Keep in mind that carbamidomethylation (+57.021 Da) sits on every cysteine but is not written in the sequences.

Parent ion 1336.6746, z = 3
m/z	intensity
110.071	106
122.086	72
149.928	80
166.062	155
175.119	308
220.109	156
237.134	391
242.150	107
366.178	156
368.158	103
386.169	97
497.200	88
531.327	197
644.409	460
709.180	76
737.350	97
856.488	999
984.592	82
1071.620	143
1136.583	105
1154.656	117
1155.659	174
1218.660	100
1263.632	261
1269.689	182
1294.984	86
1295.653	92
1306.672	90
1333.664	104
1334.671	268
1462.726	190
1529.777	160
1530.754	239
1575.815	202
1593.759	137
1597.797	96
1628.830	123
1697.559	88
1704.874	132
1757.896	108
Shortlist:
1) VHEEEIRELQAQLQEQQVQVEMDM[+15.9949]SKPDLTAALR, probability 85%
Modified residues: oxidation on M24 | Formula: C168H279N49O60S2 | Calculated monoisotopic mass: 4006.9728 Da | Precursor mass error: +7.3 ppm | Share of listed intensity explained: 70% | Backbone bonds with an ion: 16 of 33 | Source protein: Desmin (DES, P17661) | Residues: 242-275 | Species: Homo sapiens | Measured neutral mass: 4007.002 Da
Labelled peaks: 175.119 y1; 531.327 y5; 644.409 y6; 856.488 y8; 984.592 y9; 1071.620 y10; 1218.660 y11; 1333.664 y12; 1593.759 y14; 237.134 b2; 366.178 b3; 737.350 b6; 1263.632 b10; 1334.671 b11; 1462.726 b12; 1575.815 b13; 1154.656 y11-CH4SO; 1628.830 y15-CH4SO; 1306.672 a11; 242.150 LQ internal; 368.158 QEQ-H2O internal; 386.169 QEQ internal; 110.071 immonium H

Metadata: Organism: Homo sapiens. Recorded for this sample: clinical group: histologically normal; time: adult; material: rectum; extract: basic reversed-phase peptide fractionation; method: basic reversed-phase fractionation, LTQ Orbitrap Elite; fraction: 14. Proteins were cut into peptides with trypsin. The spectra were recorded with HCD fragmentation.